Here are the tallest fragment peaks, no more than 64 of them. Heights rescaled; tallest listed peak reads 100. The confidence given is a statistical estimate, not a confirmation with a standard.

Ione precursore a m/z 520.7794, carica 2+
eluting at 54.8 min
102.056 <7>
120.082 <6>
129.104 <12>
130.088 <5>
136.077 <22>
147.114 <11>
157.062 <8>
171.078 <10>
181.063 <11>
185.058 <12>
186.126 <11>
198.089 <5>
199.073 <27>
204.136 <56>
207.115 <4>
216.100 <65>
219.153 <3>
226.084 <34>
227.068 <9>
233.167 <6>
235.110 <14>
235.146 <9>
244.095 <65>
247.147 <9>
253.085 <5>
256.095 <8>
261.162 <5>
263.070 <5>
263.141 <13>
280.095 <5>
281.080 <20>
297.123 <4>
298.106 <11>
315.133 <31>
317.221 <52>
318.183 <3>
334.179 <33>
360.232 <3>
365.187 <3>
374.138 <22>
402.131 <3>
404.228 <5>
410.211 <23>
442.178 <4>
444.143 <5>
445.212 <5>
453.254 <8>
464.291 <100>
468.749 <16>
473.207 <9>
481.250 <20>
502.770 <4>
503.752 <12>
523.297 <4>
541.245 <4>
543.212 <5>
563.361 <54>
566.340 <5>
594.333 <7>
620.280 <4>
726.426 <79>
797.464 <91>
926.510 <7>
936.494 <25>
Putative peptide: NEAYVFLGK (confidence 0.99)
Calculated mass: 1039.5338 Da
Share of listed intensity explained: 77%
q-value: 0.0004
Neutral mass: 1039.544 Da
Matched peaks: 147.114 = y1+, 204.136 = y2+, 317.221 = y3+, 464.291 = y4+, 563.361 = y5+, 726.426 = y6+, 797.464 = y7+, 926.510 = y8+, 244.095 = b2+, 315.133 = b3+, 129.104 = y1-H2O+, 130.088 = y1-NH3+, 186.126 = y2-H2O+, 226.084 = b2-H2O+, 227.068 = b2-NH3+, 297.123 = b3-H2O+, 298.106 = b3-NH3+, 216.100 = a2+, 207.115 = internal AY-CO, 219.153 = internal VF-CO, 233.167 = internal FL-CO, 235.110 = internal AY, 235.146 = internal YV-CO, 247.147 = internal VF, 261.162 = internal FL, 263.141 = internal YV, 318.183 = internal FLG, 334.179 = internal AYV, 360.232 = internal VFL, 410.211 = internal YVF, 481.250 = internal AYVF, 523.297 = internal YVFL, 102.056 = immonium E, 120.082 = immonium F, 136.077 = immonium Y

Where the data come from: The proteins were cleaved with trypsin. MS2 spectra: HCD, acquired on Orbitrap Fusion Lumos.